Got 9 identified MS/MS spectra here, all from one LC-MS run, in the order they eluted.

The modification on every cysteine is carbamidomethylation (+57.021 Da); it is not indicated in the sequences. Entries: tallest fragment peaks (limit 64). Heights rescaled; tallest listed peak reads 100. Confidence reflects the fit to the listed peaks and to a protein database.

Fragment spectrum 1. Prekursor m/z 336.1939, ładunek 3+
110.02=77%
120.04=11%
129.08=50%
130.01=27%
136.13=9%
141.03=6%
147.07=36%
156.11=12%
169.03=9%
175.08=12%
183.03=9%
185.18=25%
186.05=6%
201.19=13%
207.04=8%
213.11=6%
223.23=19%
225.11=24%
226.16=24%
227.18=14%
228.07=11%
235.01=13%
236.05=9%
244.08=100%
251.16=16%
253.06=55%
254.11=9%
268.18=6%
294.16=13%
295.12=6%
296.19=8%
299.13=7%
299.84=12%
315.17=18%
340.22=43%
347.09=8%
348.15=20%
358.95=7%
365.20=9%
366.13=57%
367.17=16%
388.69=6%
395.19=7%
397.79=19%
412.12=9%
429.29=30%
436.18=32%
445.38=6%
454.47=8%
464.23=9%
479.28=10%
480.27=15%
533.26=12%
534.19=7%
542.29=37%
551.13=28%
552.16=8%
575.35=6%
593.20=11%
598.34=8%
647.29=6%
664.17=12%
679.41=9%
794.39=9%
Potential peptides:
#1 VLDHINAPK, probability 99%
Assigned peaks:
110.02  Imm-H
129.08  y1-H2O
147.07  y1
185.18  a2
213.11  b2
244.08  y2
315.17  y3
340.22  y6^2
388.69  y7-H2O^2
397.79  y7^2
429.29  y4
445.38  y8-H2O^2
454.47  y8^2
542.29  y5
679.41  y6
794.39  y7

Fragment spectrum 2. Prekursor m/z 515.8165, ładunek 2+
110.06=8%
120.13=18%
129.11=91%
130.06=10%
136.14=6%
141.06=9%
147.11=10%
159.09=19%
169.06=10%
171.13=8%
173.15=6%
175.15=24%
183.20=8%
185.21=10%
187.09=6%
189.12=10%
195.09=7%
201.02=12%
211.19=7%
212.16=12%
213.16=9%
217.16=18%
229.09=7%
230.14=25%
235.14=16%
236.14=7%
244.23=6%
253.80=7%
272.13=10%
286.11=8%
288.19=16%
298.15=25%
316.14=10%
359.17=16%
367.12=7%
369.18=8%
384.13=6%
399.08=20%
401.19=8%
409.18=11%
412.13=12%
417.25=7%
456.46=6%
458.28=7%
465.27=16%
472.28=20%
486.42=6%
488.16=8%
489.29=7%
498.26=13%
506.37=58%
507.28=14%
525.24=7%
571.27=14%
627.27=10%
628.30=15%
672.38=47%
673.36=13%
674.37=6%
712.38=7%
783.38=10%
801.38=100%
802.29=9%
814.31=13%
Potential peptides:
#1 TKETVAILR, probability 99%
Assigned peaks:
175.15  y1
212.16  b2-H2O
230.14  b2
286.11  y5^2
288.19  y2
359.17  b3
465.27  y8^2
472.28  y4
506.37  precursor-H2O^2
571.27  y5
672.38  y6
673.36  y6+i
801.38  y7
802.29  y7+i

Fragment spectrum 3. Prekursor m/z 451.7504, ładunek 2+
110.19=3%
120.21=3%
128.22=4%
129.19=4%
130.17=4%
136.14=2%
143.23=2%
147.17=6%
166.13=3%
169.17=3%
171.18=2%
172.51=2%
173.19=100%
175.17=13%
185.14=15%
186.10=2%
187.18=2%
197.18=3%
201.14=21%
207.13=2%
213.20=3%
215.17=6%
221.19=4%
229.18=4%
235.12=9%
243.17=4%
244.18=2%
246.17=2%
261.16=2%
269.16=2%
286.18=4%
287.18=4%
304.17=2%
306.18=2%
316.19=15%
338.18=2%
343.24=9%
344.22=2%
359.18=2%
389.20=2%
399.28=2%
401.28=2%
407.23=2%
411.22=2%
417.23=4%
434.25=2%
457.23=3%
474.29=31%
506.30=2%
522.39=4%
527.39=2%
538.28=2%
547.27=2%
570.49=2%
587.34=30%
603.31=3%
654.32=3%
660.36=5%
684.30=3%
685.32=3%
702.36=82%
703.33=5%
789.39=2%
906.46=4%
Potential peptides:
#1 SIDLGLER, probability 99%
Assigned peaks:
173.19  a2
175.17  y1
201.14  b2
286.18  y2-H2O
304.17  y2
316.19  b3
417.23  y3
457.23  y4-NH3
474.29  y4
587.34  y5
684.30  y6-H2O
702.36  y6
703.33  y6+i

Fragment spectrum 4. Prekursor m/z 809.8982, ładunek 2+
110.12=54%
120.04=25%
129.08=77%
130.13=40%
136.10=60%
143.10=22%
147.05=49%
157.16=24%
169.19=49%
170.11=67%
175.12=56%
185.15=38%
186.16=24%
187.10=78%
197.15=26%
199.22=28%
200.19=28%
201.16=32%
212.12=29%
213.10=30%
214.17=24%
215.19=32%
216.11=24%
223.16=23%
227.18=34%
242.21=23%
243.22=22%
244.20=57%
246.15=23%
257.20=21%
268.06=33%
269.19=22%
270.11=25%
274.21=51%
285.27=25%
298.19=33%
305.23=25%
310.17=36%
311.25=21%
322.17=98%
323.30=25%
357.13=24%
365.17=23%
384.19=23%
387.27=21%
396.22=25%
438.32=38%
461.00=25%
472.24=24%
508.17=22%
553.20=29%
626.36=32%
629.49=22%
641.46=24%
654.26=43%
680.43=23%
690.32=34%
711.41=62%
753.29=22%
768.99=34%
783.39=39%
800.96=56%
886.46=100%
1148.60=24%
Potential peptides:
#1 WYGPNDPVTLSDVR, probability 90%
Assigned peaks:
136.10  Imm-Y
157.16  y1-H2O
175.12  y1
257.20  y2-NH3
274.21  y2
322.17  a2
690.32  y6
800.96  precursor-H2O^2
886.46  y8

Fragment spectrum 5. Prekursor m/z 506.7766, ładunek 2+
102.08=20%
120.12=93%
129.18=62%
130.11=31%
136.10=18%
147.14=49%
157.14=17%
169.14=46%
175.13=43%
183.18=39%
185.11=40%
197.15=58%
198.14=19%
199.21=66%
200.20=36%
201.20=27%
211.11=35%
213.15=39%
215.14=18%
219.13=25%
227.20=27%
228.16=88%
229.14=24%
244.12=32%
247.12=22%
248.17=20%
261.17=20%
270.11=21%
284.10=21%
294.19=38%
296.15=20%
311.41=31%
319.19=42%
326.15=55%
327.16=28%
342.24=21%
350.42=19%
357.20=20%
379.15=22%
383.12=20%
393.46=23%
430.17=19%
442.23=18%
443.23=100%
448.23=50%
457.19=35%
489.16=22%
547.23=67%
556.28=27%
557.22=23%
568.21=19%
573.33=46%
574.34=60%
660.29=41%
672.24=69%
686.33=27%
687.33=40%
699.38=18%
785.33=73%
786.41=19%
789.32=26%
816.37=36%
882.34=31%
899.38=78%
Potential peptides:
#1 LNLSQYFK, probability 99%
Assigned peaks:
120.12  Imm-F
136.10  Imm-Y
147.14  y1
211.11  b2-NH3
228.16  b2
294.19  y2
393.46  y6^2
457.19  y3
556.28  b5
568.21  y4-NH3
672.24  y5
785.33  y6
786.41  y6+i
899.38  y7

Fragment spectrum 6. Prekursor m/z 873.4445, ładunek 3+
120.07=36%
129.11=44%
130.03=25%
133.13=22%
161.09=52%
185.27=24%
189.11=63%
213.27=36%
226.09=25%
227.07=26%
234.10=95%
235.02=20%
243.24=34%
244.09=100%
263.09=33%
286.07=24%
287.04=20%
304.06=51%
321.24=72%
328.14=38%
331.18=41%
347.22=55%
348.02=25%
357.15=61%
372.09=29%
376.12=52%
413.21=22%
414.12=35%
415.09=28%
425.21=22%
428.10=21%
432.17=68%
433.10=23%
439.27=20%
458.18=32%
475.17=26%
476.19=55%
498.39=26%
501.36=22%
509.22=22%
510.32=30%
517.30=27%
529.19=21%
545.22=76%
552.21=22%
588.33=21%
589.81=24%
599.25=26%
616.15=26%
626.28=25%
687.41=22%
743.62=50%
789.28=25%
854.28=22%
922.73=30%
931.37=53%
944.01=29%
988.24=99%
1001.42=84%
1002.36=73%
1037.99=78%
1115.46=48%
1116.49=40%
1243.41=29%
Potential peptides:
#1 TSDQLVLDFINEKNPDAELELSK, probability 99%
Assigned peaks:
120.07  Imm-F
129.11  y1-H2O
161.09  a2
189.11  b2
234.10  y2
286.07  b3-H2O
304.06  b3
347.22  y3
414.12  b4-H2O
432.17  b4
433.10  b4+i
458.18  y12^3 or y4-H2O
476.19  y4
501.36  y9^2
510.32  b9^2
545.22  b5
626.28  b6-H2O
743.62  y13^2 or b13-H2O^2
789.28  y7
931.37  y16^2
988.24  y17^2
1001.42  y9
1037.99  y18^2
1115.46  y10
1116.49  y10+i

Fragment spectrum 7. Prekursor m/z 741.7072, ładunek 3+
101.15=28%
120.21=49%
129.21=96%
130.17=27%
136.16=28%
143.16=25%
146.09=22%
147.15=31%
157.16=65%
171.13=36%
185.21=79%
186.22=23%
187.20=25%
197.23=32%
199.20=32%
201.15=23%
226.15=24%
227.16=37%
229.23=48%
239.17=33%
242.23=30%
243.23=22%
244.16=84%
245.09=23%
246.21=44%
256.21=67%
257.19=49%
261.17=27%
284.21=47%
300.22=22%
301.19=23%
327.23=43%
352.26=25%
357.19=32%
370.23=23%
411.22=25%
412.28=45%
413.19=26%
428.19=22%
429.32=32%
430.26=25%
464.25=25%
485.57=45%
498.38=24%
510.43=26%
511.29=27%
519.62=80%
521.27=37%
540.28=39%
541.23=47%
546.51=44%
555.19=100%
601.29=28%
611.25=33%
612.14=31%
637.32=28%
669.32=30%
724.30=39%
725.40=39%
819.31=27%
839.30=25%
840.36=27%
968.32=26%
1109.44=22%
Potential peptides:
#1 ALAALFSVGQFYNHVEDDVK, probability 90%
Assigned peaks:
120.21  Imm-F
136.16  Imm-Y
147.15  y1
157.16  a2
185.21  b2
246.21  y2
256.21  b3
327.23  b4
546.51  y14^3
819.31  y14^2

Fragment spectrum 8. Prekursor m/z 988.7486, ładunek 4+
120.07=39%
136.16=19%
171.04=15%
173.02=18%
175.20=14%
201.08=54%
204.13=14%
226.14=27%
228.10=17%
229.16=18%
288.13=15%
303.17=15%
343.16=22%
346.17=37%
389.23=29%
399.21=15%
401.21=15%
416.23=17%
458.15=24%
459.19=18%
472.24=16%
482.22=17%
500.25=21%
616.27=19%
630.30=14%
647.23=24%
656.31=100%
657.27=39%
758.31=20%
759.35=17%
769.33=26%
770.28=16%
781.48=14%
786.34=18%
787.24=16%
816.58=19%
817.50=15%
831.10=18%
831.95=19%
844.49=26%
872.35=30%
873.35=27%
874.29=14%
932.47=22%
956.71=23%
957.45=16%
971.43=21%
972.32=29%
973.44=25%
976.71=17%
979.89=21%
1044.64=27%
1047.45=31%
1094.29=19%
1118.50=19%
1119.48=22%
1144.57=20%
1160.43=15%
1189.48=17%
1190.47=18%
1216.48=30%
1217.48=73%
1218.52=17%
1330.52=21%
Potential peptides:
#1 AESTEEFNSVLYNEHTTLVEQSLLGLDYLPGILEK, probability 90%
Assigned peaks:
120.07  Imm-F
136.16  Imm-Y
173.02  a2
201.08  b2
288.13  b3
389.23  y3 or b4
647.23  b6
656.31  y6
657.27  y6+i
769.33  y7
770.28  y7+i
932.47  y8
976.71  b17^2
1047.45  y9
1094.29  b10
1160.43  y10
1189.48  b11-H2O
1190.47  b11-NH3
1217.48  y11
1218.52  y11+i
1330.52  y12

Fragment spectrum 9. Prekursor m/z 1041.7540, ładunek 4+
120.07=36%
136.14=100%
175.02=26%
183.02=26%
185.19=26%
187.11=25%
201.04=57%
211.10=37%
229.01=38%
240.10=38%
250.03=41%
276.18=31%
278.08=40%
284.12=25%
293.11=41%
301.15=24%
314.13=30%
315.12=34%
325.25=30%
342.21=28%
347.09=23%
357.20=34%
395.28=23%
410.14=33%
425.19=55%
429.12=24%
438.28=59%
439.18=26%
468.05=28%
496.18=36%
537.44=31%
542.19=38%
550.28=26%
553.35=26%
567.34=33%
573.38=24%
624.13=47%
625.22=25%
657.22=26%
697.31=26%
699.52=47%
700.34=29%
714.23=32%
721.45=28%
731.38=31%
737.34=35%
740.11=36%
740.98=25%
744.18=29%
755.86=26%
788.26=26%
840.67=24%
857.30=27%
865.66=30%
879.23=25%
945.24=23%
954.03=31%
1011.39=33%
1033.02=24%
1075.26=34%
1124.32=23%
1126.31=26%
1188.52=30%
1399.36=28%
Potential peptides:
#1 NYFAQLNGQDVNDLYELVLAEVEQPLLDM(ox)VM(ox)QYTR, probability 90%
Assigned peaks:
120.07  Imm-F
136.14  Imm-Y
175.02  y1
250.03  a2
276.18  y2
278.08  b2
284.12  y4^2
425.19  b3
496.18  b4
550.28  y4-NH3
567.34  y4
624.13  b5
625.22  b5+i
697.31  y5-NH3
714.23  y5
737.34  b6
1075.26  y8
1188.52  y9

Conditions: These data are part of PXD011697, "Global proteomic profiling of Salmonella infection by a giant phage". Source species: Salmonella phage SPN3US. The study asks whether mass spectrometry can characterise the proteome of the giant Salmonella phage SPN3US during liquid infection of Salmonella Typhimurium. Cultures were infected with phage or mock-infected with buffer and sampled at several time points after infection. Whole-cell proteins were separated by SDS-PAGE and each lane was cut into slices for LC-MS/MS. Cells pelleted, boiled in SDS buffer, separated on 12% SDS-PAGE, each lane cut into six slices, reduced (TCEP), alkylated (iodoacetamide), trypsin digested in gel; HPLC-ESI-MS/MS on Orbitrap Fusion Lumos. Conditions of this sample: material: cells; medium: M9CA medium with glucose. Protein cleavage by trypsin. Recorded on Orbitrap Fusion Lumos. The fragment scans are low resolution (about ±0.5 m/z).